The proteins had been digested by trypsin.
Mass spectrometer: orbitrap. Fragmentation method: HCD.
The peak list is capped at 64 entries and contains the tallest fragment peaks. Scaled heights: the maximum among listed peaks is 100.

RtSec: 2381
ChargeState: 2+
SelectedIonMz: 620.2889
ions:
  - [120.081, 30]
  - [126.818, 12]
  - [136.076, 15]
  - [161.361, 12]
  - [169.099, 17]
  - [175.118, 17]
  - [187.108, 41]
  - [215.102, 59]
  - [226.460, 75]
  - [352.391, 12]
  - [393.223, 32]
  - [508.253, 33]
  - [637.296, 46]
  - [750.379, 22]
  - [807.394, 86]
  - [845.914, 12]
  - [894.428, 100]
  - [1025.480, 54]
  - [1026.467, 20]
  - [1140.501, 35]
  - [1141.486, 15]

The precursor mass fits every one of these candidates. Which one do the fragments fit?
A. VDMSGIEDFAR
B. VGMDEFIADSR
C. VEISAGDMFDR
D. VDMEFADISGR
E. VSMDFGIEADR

Option A, VDMSGIEDFAR. b and y ion matches: 10 for A, 2 for B, 2 for C, 5 for D and 4 for E.

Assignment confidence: confident
Peaks accounted for:
y1 +R 175.118
y3 +FA 393.223
y4 +D 508.253
y5 +E 637.296
y6 +I 750.379
y7 +G 807.394
y8 +S 894.428
y9 +M 1025.480
y10 +D 1140.501
b2 +VD 215.102
a2 187.108
immonium F 120.081